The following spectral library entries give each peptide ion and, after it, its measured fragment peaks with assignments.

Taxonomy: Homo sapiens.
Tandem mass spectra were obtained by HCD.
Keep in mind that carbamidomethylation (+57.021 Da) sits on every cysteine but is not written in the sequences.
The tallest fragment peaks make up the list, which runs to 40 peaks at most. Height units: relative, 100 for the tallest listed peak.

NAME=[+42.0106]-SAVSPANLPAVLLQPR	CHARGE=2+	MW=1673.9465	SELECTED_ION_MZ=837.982
n,Mass,Int.,Ion
1,120.08,5,
2,129.10,5,
3,169.10,10,int. PA
4,183.08,18,b2-H2O
5,187.11,5,int. VS
6,190.05,26,
7,199.18,5,
8,200.14,4,int. NL-CO
9,201.09,13,b2
10,228.13,6,int. NL
11,238.12,4,
12,258.15,4,int. AVS
13,268.17,4,int. PAV
14,272.17,21,y2
15,283.14,26,int. PAN
16,300.15,28,b3
17,303.14,4,
18,368.23,7,
19,369.17,4,b4-H2O
20,387.19,17,b4
21,396.23,21,int. PANL
22,400.23,8,y3
23,466.23,4,b5-H2O
24,483.26,15,
25,626.39,13,y5
26,638.31,4,
27,690.39,7,
28,746.41,4,
29,782.40,7,b8
30,862.41,11,
31,893.40,5,
32,893.56,100,y8
33,996.44,4,
34,1006.64,7,y9
35,1120.66,6,
36,1121.68,8,
37,1178.61,6,
38,1265.65,6,
39,1288.77,45,y12
40,1375.78,20,y13
//
Confidence in the match: 0.99